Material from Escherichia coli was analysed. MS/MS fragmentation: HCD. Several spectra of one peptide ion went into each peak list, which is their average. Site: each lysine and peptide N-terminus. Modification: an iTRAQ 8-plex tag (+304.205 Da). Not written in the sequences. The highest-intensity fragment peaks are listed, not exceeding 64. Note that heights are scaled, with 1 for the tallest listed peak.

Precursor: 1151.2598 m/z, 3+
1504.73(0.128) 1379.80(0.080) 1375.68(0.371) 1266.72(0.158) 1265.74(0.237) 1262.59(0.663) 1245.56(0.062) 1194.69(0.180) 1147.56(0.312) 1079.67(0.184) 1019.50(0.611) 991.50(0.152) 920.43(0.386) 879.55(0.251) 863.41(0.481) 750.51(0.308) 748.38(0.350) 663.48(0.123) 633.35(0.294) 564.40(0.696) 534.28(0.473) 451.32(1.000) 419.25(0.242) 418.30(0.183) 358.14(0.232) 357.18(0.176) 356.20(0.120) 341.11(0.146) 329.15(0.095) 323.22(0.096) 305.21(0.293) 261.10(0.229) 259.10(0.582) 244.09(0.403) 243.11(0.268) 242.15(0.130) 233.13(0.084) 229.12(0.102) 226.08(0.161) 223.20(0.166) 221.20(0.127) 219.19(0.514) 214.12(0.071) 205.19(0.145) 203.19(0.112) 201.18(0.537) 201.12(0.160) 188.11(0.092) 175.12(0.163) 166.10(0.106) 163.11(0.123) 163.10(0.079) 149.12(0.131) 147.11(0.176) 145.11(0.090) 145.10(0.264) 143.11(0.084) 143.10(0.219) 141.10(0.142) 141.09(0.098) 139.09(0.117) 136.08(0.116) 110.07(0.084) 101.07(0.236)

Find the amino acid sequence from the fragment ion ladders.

Precursor at m/z 1151.2598 and 3+, hence neutral mass 3450.758 Da.

Here is the y series, read from the C-terminus and starting from water plus a proton (19.018):
y1 451.32: +432.30 = K(+304.21)
y2 564.40: +113.08 = L/I
y3 663.48: +99.08 = V
y4 750.51: +87.03 = S
y5 879.55: +129.04 = E
y7 1079.67: +200.12 = a gap that may be L/I + S, or T + V (this step gives no order)
y8 1194.69: +115.02 = D
y9 1265.74: +71.05 = A
Subtract the last y ion from the whole peptide (MH+): 2186.02 = an unresolved gap

b ladder, starting at 1.007 for a proton, read from the N-terminus:
b1 419.25: +418.24 = N with the terminal +304.21
b2 534.28: +115.03 = D
b3 633.35: +99.07 = V
b4 748.38: +115.03 = D
b5 863.41: +115.03 = D
b6 920.43: +57.02 = G
b7 1019.50: +99.07 = V
b8 1147.56: +128.06 = Q
b9 1262.59: +115.03 = D
b10 1375.68: +113.09 = L/I

Given the precursor mass, the b ion at 1375.68 and the y ion at 1265.74 break bonds that are 811.35 apart: an unresolved gap

Together the steps give NDVDDGVQDL<811.35>AD<200.12>ESVLK, with each open stretch written as its mass. Read L as L or I.

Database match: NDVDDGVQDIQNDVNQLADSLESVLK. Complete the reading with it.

- QNDVNQL: calculated 811.382, observed 811.35
- SL: calculated 200.116, observed 200.12
Whole peptide: calculated 3450.758 Da, measured 3450.758.

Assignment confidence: secure, 99%
Annotated peaks: 451.32 = y1; 564.40 = y2; 663.48 = y3; 750.51 = y4; 879.55 = y5; 1079.67 = y7; 1194.69 = y8; 1265.74 = y9; 419.25 = b1; 534.28 = b2; 633.35 = b3; 748.38 = b4; 863.41 = b5; 920.43 = b6; 1019.50 = b7; 1147.56 = b8; 1262.59 = b9; 1375.68 = b10; 1245.56 = b9-NH3; 991.50 = a7; 201.12 = internal-SL; 214.12 = internal-VN; 229.12 = internal-DI; 242.15 = internal-IQ; 243.11 = internal-QN; 244.09 = internal-QD; 329.15 = internal-NDV; 356.20 = internal-IQN; 357.18 = internal-QDI; 358.14 = internal-QND; 101.07 = Q immonium; 305.21 = cleaved tag; 1266.72 = y9 isotope